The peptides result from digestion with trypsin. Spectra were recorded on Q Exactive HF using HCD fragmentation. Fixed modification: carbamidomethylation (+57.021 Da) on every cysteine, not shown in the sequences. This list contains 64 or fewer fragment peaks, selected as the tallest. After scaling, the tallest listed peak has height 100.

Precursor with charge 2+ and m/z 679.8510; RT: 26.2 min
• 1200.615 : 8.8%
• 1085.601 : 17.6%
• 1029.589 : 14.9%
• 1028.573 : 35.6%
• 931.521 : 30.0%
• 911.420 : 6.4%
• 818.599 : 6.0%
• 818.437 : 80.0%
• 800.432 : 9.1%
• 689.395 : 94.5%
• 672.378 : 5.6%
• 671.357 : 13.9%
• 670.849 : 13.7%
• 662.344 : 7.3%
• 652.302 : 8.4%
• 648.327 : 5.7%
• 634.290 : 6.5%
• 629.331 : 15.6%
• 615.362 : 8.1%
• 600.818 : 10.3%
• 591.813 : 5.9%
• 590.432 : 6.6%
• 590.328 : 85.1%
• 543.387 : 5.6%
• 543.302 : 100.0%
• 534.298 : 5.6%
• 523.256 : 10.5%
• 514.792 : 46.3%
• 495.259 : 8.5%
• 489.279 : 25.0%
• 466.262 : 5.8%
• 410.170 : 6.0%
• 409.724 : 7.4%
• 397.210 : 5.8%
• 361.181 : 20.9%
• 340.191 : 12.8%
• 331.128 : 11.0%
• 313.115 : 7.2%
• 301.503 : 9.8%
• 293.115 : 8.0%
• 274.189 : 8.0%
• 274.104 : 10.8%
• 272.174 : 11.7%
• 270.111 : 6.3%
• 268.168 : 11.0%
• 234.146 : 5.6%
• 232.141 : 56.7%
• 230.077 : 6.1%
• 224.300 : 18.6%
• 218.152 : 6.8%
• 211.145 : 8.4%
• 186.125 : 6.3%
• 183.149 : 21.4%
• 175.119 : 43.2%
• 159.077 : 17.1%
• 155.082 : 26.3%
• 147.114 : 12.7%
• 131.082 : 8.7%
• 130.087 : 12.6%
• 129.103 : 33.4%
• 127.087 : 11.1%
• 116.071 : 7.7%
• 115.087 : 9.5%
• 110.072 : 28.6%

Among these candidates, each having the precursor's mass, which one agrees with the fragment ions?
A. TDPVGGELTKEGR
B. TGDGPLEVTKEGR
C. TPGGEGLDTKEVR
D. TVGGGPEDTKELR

(B)
Number of matched b and y ions: 6 for A, 20 for B, 3 for C and 2 for D.

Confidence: almost certain
Annotation: 175.119 = y1; 232.141 = y2; 361.181 = y3; 489.279 = y4; 590.328 = y5; 689.395 = y6; 818.437 = y7; 409.724 = y7(2+); 931.521 = y8; 466.262 = y8(2+); 1028.573 = y9; 514.792 = y9(2+); 1085.601 = y10; 543.302 = y10(2+); 1200.615 = y11; 600.818 = y11(2+); 629.331 = y12(2+); 159.077 = b2; 274.104 = b3; 331.128 = b4; 672.378 = y6-NH3; 800.432 = y7-H2O; 534.298 = y10-H2O(2+); 591.813 = y11-H2O(2+); 313.115 = b4-H2O; 410.170 = b5-H2O; 523.256 = b6-H2O; 652.302 = b7-H2O; 131.082 = a2; 670.849 = prec-H2O(2+); 127.087 = internal GP-CO; 155.082 = internal GP; 183.149 = internal PL-CO; 211.145 = internal PL; 230.077 = internal GDG; 268.168 = internal GPL; 270.111 = internal DGP; 397.210 = internal GPLE; 671.357 = prec-H2O(2+) isotope